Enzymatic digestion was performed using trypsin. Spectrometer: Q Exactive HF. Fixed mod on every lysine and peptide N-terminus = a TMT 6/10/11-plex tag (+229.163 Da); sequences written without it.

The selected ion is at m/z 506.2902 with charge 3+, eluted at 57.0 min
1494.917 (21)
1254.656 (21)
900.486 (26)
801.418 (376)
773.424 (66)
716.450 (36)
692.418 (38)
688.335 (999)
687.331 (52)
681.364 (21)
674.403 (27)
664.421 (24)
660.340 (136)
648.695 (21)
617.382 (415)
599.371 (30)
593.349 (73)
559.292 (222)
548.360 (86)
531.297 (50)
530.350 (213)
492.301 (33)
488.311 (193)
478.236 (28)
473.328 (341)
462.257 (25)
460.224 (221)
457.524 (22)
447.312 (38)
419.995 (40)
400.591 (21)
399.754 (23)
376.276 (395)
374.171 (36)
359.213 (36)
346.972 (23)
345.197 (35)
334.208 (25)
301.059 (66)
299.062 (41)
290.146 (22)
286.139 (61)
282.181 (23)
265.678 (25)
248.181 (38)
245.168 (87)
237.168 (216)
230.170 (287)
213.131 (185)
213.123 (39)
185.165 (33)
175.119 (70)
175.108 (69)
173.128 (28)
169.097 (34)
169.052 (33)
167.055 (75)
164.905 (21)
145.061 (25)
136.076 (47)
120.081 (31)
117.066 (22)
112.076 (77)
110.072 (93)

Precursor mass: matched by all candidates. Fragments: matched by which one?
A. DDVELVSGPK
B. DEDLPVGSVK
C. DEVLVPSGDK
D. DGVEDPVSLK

Option A, DDVELVSGPK.

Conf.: 99%
Fragment ions: 376.28 = y1; 473.33 = y2; 237.17 = y2++; 530.35 = y3; 265.68 = y3++; 617.38 = y4; 716.45 = y5; 345.20 = b1; 460.22 = b2; 559.29 = b3; 688.34 = b4; 801.42 = b5; 900.49 = b6; 599.37 = y4-H2O; 531.30 = a3; 660.34 = a4; 773.42 = a5; 117.07 = internal-SG-CO; 145.06 = internal-SG; 230.17 = cleaved tag